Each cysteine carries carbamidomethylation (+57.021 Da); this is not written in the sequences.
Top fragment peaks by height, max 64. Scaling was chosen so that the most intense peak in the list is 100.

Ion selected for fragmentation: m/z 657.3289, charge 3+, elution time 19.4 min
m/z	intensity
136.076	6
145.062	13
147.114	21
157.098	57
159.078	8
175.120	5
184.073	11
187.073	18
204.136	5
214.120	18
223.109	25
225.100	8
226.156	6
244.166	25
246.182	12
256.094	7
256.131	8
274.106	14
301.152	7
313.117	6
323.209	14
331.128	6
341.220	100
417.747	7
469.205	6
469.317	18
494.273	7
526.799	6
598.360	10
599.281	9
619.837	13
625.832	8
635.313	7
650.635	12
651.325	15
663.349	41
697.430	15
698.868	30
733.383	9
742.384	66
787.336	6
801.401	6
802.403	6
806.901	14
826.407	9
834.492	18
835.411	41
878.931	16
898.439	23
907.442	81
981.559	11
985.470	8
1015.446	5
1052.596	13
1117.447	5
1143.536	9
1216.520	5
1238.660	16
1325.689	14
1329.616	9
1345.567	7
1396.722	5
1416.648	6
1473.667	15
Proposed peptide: GVGSGESASGEAFHVEKPPK
Certainty: 0.99
Modified residues: none | Elemental formula: C85H132N24O30 | Theoretical neutral mass: 1968.9541 Da | Bond coverage: 17 of 19 | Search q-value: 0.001 | Protein match: Alpha-2-HS-glycoprotein (AHSG, A0A5F5Q0V8) | Residues: 318-337 | Protein's organism: Equus caballus | Neutral mass: 1968.965 Da | Cleavage: one end was not made by the enzyme
What each peak is: 145.062 internal GS; 147.114 y1; 157.098 b2; 159.078 internal SA; 187.073 internal GE; 214.120 b3; 226.156 y2-H2O; 244.166 y2; 256.094 internal SGE-H2O; 274.106 internal SGE; 301.152 b4; 323.209 y3-H2O; 331.128 internal GSGE; 341.220 y3; 417.747 y7^2+; 469.205 b6-H2O; 469.317 y4; 494.273 internal HVEK; 526.799 y9^2+; 598.360 y5; 619.837 y11^2+; 651.325 precursor-H2O^3+; 663.349 y12^2+; 697.430 y6; 698.868 y13^2+; 733.383 y14-H2O^2+; 742.384 y14^2+; 806.901 y15^2+; 826.407 y16-H2O^2+; 834.492 y7; 835.411 y16^2+; 878.931 y17^2+; 898.439 y18-H2O^2+; 907.442 y18^2+; 981.559 y8; 1052.596 y9; 1238.660 y11; 1325.689 y12; 1396.722 y13

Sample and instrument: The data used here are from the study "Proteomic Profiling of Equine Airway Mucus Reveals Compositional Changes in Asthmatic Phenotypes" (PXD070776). The sample was obtained from Equus caballus. Sample conditions: material: airway mucus from bronchoalveolar lavage fluid; extract: Alcian Blue precipitated mucus pellet, FASP tryptic digest. Digestion protease: trypsin. Data were collected with HCD fragmentation on Q Exactive HF.